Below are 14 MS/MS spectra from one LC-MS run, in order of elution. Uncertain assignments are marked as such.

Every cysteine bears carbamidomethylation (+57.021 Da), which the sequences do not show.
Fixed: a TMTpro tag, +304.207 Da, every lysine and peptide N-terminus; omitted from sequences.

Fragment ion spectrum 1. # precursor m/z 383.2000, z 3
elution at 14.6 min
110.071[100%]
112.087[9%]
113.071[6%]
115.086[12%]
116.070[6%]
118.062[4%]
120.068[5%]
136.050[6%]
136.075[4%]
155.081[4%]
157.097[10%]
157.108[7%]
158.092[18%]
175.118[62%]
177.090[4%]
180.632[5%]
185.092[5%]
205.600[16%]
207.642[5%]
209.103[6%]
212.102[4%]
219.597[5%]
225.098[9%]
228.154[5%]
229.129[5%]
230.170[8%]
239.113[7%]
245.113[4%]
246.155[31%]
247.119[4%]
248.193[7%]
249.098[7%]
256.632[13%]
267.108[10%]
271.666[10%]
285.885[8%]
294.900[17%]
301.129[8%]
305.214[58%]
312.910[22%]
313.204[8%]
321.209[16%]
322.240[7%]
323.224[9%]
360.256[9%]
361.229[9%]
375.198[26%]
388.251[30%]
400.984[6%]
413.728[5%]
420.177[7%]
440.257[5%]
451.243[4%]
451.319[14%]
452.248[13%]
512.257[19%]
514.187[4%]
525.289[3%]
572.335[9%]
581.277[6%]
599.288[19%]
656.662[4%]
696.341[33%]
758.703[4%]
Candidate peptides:
- M[Oxidation]PSHEAR (prob. 99%)
Modified residues: oxidation on M1 | Precursor error: +0.5 ppm | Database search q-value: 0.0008
Identified fragments: 175.118 (y1) | 246.155 (y2) | 375.198 (y3) | 512.257 (y4) | 256.632 (y4 2+) | 599.288 (y5) | 696.341 (y6) | 452.248 (b1) | 157.108 (y1-H2O) | 158.092 (y1-NH3) | 229.129 (y2-NH3) | 581.277 (y5-H2O) | 572.335 (b3-CH4SO) | 157.097 (internal PS-CO) | 185.092 (internal PS) | 225.098 (internal SH) | 239.113 (internal HE-CO) | 249.098 (internal HE-H2O) | 267.108 (internal HE) | 110.071 (H immonium) | 112.087 (R-NH3 immonium) | 305.214 (intact tag)

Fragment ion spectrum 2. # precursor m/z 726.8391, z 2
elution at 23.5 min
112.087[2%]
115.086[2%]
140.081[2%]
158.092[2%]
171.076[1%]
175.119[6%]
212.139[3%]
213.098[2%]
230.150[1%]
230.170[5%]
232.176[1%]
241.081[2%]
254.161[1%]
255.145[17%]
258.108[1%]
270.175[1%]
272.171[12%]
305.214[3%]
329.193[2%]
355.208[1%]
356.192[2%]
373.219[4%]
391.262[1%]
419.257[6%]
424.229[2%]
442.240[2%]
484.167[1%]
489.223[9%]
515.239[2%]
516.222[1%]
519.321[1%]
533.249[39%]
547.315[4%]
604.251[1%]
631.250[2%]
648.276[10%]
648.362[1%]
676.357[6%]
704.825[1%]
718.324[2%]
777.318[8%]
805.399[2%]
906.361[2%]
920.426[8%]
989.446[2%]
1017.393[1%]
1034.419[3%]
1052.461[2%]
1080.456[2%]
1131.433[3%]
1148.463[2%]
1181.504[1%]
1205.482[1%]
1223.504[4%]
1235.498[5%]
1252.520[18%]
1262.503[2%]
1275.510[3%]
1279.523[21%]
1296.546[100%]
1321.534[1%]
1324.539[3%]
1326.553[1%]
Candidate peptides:
- NQEEDCTPR (prob. 99%)
Modified residues: only the fixed ones | Precursor error: +0.1 ppm | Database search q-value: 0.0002
Identified fragments: 175.119 (y1) | 272.171 (y2) | 373.219 (y3) | 533.249 (y4) | 648.276 (y5) | 777.318 (y6) | 906.361 (y7) | 1034.419 (y8) | 419.257 (b1) | 547.315 (b2) | 676.357 (b3) | 805.399 (b4) | 920.426 (b5) | 1080.456 (b6) | 1181.504 (b7) | 158.092 (y1-NH3) | 254.161 (y2-H2O) | 255.145 (y2-NH3) | 355.208 (y3-H2O) | 356.192 (y3-NH3) | 515.239 (y4-H2O) | 516.222 (y4-NH3) | 631.250 (y5-NH3) | 1017.393 (y8-NH3) | 391.262 (a1) | 519.321 (a2) | 648.362 (a3) | 1052.461 (a6) | 718.324 (p-NH3 2+) | 258.108 (internal QE) | 112.087 (R-NH3 immonium) | 305.214 (intact tag)

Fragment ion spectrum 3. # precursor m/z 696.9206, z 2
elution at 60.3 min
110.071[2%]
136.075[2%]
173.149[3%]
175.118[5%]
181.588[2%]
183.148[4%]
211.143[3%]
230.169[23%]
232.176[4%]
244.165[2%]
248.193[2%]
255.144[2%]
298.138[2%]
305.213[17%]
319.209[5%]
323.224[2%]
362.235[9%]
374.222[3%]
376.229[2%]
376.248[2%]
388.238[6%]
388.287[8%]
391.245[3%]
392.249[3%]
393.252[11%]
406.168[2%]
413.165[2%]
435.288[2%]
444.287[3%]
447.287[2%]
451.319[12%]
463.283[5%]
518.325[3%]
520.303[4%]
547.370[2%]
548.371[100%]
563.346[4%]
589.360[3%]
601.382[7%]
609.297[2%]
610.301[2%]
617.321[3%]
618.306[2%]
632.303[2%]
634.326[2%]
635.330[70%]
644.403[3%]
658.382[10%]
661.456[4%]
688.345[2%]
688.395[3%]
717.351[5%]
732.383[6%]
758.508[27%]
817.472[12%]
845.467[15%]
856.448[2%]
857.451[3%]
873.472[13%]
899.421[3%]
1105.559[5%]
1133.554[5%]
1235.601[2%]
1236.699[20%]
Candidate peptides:
- GTGDPLPK (prob. 99%)
Modified residues: only the fixed ones | Precursor error: -0.2 ppm | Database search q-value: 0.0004
Identified fragments: 451.319 (y1) | 548.371 (y2) | 661.456 (y3) | 758.508 (y4) | 362.235 (b1) | 463.283 (b2) | 520.303 (b3) | 635.330 (b4) | 732.383 (b5) | 845.467 (b6) | 617.321 (b4-H2O) | 435.288 (a2) | 817.472 (a6) | 183.148 (internal PL-CO) | 211.143 (internal PL) | 305.213 (intact tag)

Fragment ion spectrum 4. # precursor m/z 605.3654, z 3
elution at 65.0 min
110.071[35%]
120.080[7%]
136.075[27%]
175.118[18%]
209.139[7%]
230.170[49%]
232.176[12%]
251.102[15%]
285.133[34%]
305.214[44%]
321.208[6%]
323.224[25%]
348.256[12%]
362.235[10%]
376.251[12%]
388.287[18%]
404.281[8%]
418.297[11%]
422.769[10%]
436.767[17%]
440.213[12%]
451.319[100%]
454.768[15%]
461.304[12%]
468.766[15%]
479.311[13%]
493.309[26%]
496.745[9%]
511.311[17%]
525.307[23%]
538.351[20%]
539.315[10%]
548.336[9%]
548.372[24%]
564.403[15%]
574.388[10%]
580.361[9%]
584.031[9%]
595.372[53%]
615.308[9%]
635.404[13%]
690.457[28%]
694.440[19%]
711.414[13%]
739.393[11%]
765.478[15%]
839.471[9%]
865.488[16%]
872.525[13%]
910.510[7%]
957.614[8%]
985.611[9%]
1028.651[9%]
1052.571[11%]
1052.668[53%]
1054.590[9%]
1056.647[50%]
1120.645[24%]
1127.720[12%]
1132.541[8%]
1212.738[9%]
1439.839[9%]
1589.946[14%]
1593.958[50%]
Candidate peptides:
- RGSIM[Oxidation]ALAVGSK (prob. 99%)
Modified residues: oxidation on M5 | Precursor error: +0.2 ppm | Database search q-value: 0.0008
Identified fragments: 451.319 (y1) | 538.351 (y2) | 595.372 (y3) | 694.440 (y4) | 765.478 (y5) | 865.488 (b5) | 468.766 (b6 2+) | 525.307 (b7 2+) | 1120.645 (b8) | 872.525 (b6-CH4SO) | 985.611 (b7-CH4SO) | 1056.647 (b8-CH4SO) | 1212.738 (b10-CH4SO) | 584.031 (p-CH4SO 3+) | 305.214 (intact tag)

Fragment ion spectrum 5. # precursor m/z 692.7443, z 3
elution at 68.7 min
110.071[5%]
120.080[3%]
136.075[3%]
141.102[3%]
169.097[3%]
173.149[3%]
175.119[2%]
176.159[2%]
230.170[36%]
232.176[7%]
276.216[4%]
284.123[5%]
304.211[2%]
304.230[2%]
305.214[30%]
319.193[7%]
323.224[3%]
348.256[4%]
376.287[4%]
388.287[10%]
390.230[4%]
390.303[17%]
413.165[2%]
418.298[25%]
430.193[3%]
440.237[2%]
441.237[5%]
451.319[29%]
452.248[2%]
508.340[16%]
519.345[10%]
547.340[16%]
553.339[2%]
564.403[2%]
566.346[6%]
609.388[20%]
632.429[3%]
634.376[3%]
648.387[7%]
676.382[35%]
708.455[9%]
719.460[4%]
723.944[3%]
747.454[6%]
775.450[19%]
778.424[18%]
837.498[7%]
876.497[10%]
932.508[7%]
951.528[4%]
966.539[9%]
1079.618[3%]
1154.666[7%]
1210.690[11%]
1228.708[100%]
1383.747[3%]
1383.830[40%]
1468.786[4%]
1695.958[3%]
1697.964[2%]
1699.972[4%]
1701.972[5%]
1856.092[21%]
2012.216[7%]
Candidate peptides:
- LTLSM[Oxidation]KPDDK (prob. 99%)
Modified residues: oxidation on M5 | Precursor error: -0.4 ppm | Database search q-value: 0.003
Identified fragments: 451.319 (y1) | 566.346 (y2) | 778.424 (y4) | 418.298 (b1) | 519.345 (b2) | 632.429 (b3) | 719.460 (b4) | 390.303 (a1) | 305.214 (intact tag)
Likely also present: LEEVTGK/2 at m/z 692.42, with 508.340 (y2) | 547.340 (b2) | 609.388 (y3) | 676.382 (b3) | 708.455 (y4) | 775.450 (b4) | 837.498 (y5) | 876.497 (b5) | 966.539 (y6)

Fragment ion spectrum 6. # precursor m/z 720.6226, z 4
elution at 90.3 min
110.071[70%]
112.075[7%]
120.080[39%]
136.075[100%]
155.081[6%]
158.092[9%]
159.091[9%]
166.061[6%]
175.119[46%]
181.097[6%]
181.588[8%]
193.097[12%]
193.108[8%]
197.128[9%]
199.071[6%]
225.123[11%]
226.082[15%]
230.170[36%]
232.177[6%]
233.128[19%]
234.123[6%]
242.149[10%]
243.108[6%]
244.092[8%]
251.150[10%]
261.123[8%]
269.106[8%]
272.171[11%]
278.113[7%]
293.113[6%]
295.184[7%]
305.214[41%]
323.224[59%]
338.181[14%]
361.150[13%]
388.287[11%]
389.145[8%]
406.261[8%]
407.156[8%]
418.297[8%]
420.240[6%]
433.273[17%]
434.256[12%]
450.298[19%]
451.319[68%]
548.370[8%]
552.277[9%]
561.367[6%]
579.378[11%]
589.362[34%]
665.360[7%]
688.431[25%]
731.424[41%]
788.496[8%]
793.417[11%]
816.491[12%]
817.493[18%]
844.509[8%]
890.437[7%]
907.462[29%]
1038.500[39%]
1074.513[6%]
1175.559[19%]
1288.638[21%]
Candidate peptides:
- IQGGYENVPTIDIHMNQITFER (prob. 90%)
Modified residues: only the fixed ones | Precursor error: +0.2 ppm | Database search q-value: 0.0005
Identified fragments: 175.119 (y1) | 552.277 (y4) | 665.360 (y5) | 793.417 (y6) | 907.462 (y7) | 1038.500 (y8) | 1175.559 (y9) | 1288.638 (y10) | 418.297 (b1) | 158.092 (y1-NH3) | 890.437 (y7-NH3) | 243.108 (internal QGG) | 278.113 (internal GGY) | 389.145 (internal YEN-H2O) | 407.156 (internal YEN) | 110.071 (H immonium) | 120.080 (F immonium) | 136.075 (Y immonium) | 305.214 (intact tag)

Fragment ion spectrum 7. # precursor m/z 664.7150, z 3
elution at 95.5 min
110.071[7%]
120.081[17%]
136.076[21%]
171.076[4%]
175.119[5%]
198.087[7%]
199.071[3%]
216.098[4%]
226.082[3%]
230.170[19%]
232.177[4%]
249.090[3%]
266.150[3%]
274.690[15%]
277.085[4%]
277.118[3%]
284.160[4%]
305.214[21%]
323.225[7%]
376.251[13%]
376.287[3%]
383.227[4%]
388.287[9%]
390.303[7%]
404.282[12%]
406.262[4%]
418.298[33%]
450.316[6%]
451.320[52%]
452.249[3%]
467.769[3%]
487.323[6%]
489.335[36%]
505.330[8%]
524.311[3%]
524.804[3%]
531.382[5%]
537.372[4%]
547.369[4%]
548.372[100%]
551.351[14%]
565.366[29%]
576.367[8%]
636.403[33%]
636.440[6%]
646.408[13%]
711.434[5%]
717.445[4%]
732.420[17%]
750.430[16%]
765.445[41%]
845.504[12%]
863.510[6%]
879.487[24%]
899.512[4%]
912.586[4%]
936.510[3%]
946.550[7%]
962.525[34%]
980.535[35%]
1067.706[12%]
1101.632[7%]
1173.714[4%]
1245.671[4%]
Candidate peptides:
- AIFENTLSTYPK (prob. 99%)
Modified residues: only the fixed ones | Precursor error: +0.3 ppm | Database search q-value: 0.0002
Identified fragments: 451.320 (y1) | 548.372 (y2) | 274.690 (y2 2+) | 711.434 (y3) | 899.512 (y5) | 376.251 (b1) | 489.335 (b2) | 636.403 (b3) | 765.445 (b4) | 879.487 (b5) | 980.535 (b6) | 962.525 (b6-H2O) | 198.087 (internal NT-H2O) | 216.098 (internal NT) | 277.118 (internal FE) | 120.081 (F immonium) | 136.076 (Y immonium) | 305.214 (intact tag)

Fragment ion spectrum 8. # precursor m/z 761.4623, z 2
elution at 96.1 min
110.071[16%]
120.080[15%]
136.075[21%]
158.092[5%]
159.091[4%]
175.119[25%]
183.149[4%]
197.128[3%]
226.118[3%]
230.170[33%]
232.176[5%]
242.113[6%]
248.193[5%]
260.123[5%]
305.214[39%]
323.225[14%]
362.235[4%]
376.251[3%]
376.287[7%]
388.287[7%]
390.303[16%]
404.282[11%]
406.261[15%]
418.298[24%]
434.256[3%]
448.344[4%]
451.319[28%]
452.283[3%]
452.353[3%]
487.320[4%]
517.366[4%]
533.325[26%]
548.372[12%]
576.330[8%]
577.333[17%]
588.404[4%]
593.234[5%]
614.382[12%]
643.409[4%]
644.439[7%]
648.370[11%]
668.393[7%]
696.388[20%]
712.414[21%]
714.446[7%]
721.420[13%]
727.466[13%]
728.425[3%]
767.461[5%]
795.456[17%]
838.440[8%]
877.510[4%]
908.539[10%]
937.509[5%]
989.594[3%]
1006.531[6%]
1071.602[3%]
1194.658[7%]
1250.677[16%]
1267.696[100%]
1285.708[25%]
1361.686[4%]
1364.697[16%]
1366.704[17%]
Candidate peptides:
- IDYVLYK (prob. 99%)
Modified residues: only the fixed ones | Precursor error: +0.1 ppm | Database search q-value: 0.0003
Identified fragments: 451.319 (y1) | 614.382 (y2) | 727.466 (y3) | 989.594 (y5) | 418.298 (b1) | 533.325 (b2) | 696.388 (b3) | 795.456 (b4) | 908.539 (b5) | 1071.602 (b6) | 390.303 (a1) | 668.393 (a3) | 767.461 (a4) | 136.075 (Y immonium) | 305.214 (intact tag)

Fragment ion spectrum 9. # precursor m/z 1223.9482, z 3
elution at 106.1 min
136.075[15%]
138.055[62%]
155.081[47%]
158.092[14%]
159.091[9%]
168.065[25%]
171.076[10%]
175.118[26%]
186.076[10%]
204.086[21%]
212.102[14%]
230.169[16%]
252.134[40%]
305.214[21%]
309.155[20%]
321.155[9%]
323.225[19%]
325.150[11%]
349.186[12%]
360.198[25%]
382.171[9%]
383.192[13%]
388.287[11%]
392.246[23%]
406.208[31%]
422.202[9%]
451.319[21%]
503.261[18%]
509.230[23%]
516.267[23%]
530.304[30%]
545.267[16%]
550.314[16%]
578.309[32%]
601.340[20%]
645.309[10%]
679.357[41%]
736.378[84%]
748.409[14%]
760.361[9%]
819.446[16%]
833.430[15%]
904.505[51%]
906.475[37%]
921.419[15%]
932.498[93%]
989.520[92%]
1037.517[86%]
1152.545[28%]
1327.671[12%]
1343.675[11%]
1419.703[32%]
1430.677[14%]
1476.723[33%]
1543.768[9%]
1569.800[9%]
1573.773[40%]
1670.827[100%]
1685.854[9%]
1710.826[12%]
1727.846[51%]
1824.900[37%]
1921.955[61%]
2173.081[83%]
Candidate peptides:
- SGETGPVGPP[Oxidation]GSPGPPGPPGPPGPGIDMSAFAGLGQR (prob. 50%)
- SGETGPVGPPGSP[Oxidation]GPPGPPGPPGPGIDMSAFAGLGQR (prob. 30%)
- SGETGPVGPPGSPGPP[Oxidation]GPPGPPGPGIDMSAFAGLGQR (prob. 15%)
Identified fragments for the leading candidate: 175.118 (y1) | 360.198 (y3) | 530.304 (y5) | 601.340 (y6) | 748.409 (y7) | 819.446 (y8) | 906.475 (y9) | 1037.517 (y10) | 1152.545 (y11) | 1419.703 (y14) | 1476.723 (y15) | 1573.773 (y16) | 1670.827 (y17) | 1727.846 (y18) | 1824.900 (y19) | 1921.955 (y20) | 2173.081 (y23) | 392.246 (b1) | 578.309 (b3) | 679.357 (b4) | 736.378 (b5) | 833.430 (b6) | 932.498 (b7) | 989.520 (b8) | 1343.675 (b12) | 158.092 (y1-NH3) | 1710.826 (y18-NH3) | 550.314 (a3) | 904.505 (a7) | 155.081 (internal GP) | 171.076 (internal P[Oxidation]G) | 212.102 (internal GPG) | 252.134 (internal PGP) | 309.155 (internal GPPG) | 325.150 (internal GPP[Oxidation]G) | 349.186 (internal PGPP) | 383.192 (internal PGID) | 406.208 (internal PGPPG) | 503.261 (internal PGPPGP) | 305.214 (intact tag)

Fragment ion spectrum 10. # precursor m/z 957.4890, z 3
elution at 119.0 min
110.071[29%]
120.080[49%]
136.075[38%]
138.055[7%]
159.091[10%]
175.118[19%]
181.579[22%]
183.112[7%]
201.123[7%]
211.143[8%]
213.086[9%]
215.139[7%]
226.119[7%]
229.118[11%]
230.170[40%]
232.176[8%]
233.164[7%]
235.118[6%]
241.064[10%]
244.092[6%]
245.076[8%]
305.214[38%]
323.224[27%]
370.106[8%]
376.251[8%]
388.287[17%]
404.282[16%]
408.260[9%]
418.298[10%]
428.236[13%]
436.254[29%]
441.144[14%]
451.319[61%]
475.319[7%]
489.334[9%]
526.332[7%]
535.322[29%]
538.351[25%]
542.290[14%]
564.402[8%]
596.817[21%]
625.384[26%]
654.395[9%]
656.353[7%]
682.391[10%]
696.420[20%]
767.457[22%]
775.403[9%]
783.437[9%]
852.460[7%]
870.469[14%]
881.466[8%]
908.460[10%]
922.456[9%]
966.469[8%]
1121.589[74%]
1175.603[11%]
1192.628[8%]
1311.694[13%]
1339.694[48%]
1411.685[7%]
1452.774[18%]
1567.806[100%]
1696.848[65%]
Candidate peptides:
- VRGPEYDAFLDEFMEAASSK (prob. 99%)
Modified residues: only the fixed ones | Precursor error: -0.1 ppm | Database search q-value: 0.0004
Identified fragments: 451.319 (y1) | 538.351 (y2) | 625.384 (y3) | 696.420 (y4) | 767.457 (y5) | 404.282 (b1) | 1121.589 (b7) | 1192.628 (b8) | 596.817 (b8 2+) | 1339.694 (b9) | 1452.774 (b10) | 1567.806 (b11) | 1696.848 (b12) | 922.456 (b13 2+) | 1175.603 (b8-NH3) | 775.403 (b11-H2O 2+) | 1311.694 (a9) | 201.123 (internal LD-CO) | 229.118 (internal LD) | 245.076 (internal DE) | 120.080 (F immonium) | 136.075 (Y immonium) | 305.214 (intact tag)

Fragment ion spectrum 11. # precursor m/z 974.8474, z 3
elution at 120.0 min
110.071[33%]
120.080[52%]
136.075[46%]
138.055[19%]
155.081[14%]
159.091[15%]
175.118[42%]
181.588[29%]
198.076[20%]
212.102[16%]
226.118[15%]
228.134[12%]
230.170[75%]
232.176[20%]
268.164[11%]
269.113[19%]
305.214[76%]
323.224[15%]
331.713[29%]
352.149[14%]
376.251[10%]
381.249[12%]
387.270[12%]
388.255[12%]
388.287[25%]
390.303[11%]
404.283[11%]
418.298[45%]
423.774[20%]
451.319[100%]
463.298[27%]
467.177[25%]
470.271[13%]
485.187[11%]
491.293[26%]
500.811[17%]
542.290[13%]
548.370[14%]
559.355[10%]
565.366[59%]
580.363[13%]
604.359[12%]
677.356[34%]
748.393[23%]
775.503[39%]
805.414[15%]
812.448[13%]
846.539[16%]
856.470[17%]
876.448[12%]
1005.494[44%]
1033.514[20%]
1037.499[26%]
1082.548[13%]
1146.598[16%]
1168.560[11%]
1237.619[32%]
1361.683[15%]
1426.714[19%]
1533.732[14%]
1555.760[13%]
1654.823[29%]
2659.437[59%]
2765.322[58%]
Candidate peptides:
- LFPIAATELEGDSGAITEDEATLVR (prob. 90%)
Modified residues: only the fixed ones | Precursor error: +0.3 ppm | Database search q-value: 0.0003
Identified fragments: 175.118 (y1) | 387.270 (y3) | 559.355 (y5) | 1033.514 (y9) | 1146.598 (y10) | 1361.683 (y13) | 1533.732 (y15) | 418.298 (b1) | 565.366 (b2) | 775.503 (b4) | 846.539 (b5) | 390.303 (a1) | 120.080 (F immonium) | 305.214 (intact tag)

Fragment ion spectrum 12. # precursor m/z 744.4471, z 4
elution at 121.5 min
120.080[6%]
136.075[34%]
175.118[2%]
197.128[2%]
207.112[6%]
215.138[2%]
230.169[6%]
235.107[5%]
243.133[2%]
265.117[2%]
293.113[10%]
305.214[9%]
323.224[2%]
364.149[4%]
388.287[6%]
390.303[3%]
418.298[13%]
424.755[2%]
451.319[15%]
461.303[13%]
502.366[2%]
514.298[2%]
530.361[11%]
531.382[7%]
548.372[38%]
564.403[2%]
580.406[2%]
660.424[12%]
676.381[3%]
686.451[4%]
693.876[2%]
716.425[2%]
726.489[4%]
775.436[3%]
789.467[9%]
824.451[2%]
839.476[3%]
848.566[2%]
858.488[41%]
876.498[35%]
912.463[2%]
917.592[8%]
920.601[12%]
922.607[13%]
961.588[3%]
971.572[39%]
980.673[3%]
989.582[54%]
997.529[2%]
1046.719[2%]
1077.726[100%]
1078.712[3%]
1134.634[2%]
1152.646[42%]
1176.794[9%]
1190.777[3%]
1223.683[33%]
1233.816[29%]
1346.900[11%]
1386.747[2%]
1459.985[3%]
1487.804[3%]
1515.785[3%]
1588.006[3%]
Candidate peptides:
- ILEESLYAYEILGVPKPK (prob. 99%)
Modified residues: only the fixed ones | Precursor error: -0.7 ppm | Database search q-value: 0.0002
Identified fragments: 451.319 (y1) | 548.372 (y2) | 980.673 (y3) | 1077.726 (y4) | 1176.794 (y5) | 1233.816 (y6) | 1346.900 (y7) | 1459.985 (y8) | 418.298 (b1) | 531.382 (b2) | 660.424 (b3) | 789.467 (b4) | 876.498 (b5) | 989.582 (b6) | 1152.646 (b7) | 1223.683 (b8) | 1386.747 (b9) | 1515.785 (b10) | 530.361 (y2-H2O) | 858.488 (b5-H2O) | 971.572 (b6-H2O) | 1134.634 (b7-H2O) | 390.303 (a1) | 961.588 (a6) | 197.128 (internal VP) | 207.112 (internal YA-CO) | 215.138 (internal LE-CO) | 235.107 (internal YA) | 243.133 (internal LE) | 265.117 (internal YE-CO) | 293.113 (internal YE) | 364.149 (internal AYE) | 686.451 (internal GVPK) | 136.075 (Y immonium) | 305.214 (intact tag)

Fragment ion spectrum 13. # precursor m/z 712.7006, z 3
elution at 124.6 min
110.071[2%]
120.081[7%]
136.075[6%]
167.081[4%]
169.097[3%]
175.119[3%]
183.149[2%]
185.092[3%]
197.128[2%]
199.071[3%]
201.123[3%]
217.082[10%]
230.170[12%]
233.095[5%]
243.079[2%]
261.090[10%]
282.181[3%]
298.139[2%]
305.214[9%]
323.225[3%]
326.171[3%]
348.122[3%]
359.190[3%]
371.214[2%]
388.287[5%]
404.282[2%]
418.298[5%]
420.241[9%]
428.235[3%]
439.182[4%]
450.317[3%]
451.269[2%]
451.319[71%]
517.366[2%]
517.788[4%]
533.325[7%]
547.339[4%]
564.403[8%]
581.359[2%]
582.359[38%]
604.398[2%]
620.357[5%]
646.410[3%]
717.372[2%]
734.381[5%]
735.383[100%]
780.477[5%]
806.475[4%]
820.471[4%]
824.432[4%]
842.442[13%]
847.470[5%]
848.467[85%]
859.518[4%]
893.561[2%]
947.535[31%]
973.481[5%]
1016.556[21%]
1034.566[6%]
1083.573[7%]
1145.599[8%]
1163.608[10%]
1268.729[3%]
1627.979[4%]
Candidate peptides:
- DLSDLVSEMEMMK (prob. 99%)
Modified residues: only the fixed ones | Precursor error: -0.5 ppm | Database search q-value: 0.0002
Identified fragments: 451.319 (y1) | 582.359 (y2) | 842.442 (y4) | 973.481 (y5) | 420.241 (b1) | 533.325 (b2) | 620.357 (b3) | 735.383 (b4) | 848.467 (b5) | 947.535 (b6) | 1034.566 (b7) | 1163.608 (b8) | 824.432 (y4-H2O) | 717.372 (b4-H2O) | 1016.556 (b7-H2O) | 1145.599 (b8-H2O) | 820.471 (a5) | 199.071 (internal SE-H2O) | 201.123 (internal LS) | 217.082 (internal SE) | 233.095 (internal EM-CO) | 243.079 (internal EM-H2O) | 261.090 (internal EM) | 348.122 (internal SEM) | 305.214 (intact tag)

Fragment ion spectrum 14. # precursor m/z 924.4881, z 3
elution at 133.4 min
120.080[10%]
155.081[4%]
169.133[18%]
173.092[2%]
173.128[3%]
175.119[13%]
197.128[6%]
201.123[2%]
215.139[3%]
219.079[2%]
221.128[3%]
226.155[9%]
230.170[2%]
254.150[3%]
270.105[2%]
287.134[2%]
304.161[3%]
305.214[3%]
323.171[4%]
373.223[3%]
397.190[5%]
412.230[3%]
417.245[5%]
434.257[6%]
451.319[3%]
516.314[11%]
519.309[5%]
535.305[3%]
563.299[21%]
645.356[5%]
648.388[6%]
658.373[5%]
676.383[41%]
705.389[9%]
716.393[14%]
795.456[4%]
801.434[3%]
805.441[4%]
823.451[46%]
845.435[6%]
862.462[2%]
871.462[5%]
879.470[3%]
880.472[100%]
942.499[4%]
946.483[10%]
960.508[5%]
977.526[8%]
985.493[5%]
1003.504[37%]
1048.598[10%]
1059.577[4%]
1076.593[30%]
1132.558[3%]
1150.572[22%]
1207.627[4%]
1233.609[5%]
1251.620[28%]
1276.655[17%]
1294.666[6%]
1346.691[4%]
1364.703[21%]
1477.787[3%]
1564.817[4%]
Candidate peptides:
- EEIFGPVMSILTFGTEAEVLER (prob. 99%)
Modified residues: only the fixed ones | Precursor error: +0.0 ppm | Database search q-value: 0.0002
Identified fragments: 175.119 (y1) | 304.161 (y2) | 417.245 (y3) | 516.314 (y4) | 645.356 (y5) | 716.393 (y6) | 845.435 (y7) | 946.483 (y8) | 1003.504 (y9) | 1150.572 (y10) | 1251.620 (y11) | 1364.703 (y12) | 1477.787 (y13) | 1564.817 (y14) | 434.257 (b1) | 563.299 (b2) | 676.383 (b3) | 823.451 (b4) | 880.472 (b5) | 977.526 (b6) | 1076.593 (b7) | 1207.627 (b8) | 1294.666 (b9) | 287.134 (y2-NH3) | 985.493 (y9-H2O) | 1132.558 (y10-H2O) | 1233.609 (y11-H2O) | 1346.691 (y12-H2O) | 658.373 (b3-H2O) | 805.441 (b4-H2O) | 862.462 (b5-H2O) | 1276.655 (b9-H2O) | 535.305 (a2) | 648.388 (a3) | 795.456 (a4) | 1048.598 (a7) | 155.081 (internal GP) | 169.133 (internal PV-CO) | 173.128 (internal SI-CO) | 197.128 (internal PV) | 201.123 (internal SI) | 215.139 (internal LT) | 219.079 (internal MS) | 254.150 (internal GPV) | 120.080 (F immonium) | 305.214 (intact tag)

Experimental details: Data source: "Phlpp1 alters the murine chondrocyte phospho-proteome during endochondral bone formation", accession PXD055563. The sample was prepared from Mus musculus. Sample conditions: material: chondrocytes; extract: total protein (unenriched); fraction: 03. Cleavage enzyme: trypsin. The measurements were made on Orbitrap Fusion Lumos.